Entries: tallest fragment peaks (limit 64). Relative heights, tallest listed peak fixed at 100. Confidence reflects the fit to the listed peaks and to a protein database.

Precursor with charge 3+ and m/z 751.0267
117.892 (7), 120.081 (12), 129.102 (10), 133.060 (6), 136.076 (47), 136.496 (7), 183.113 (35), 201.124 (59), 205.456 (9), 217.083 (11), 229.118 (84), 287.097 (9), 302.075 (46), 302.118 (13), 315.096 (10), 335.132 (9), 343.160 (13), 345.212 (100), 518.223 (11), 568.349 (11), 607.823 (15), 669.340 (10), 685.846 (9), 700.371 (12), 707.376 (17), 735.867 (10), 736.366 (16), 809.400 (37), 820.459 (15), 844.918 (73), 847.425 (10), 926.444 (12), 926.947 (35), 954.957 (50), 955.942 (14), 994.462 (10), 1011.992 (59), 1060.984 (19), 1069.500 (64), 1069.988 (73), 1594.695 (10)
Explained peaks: 345.212 y3, 707.376 y7, 820.459 y8, 735.867 y13^2+, 809.400 y14^2+, 844.918 y15^2+, 926.444 y16^2+, 954.957 y17^2+, 1011.992 y18^2+, 1069.500 y19^2+, 229.118 b2, 343.160 b3, 129.102 y1-H2O, 1060.984 y19-NH3^2+, 201.124 a2, 217.083 int TD, 287.097 int DNG, 120.081 Imm-F, 136.076 Imm-Y, 736.366 y13^2+ isotope
Matches:
- IDNGYAFTDRYDLGFGTPTK - 0.99
Molecular formula: C102H147N25O33
Intensity explained: 67%
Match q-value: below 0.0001
Order not shown by the fragments: T8-D12, G14-T17, P18-K20

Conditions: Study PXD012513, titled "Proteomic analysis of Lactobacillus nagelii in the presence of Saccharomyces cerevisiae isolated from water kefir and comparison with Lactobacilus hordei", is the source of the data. Experimental condition: organism: Liquorilactobacillus hordei; strain: TMW 1.1822; material: whole culture cells; treatment: none (single culture); time: 10 hour; medium: water kefir medium. Proteolysis: trypsin. Instrument: Q Exactive HF; fragmentation: HCD.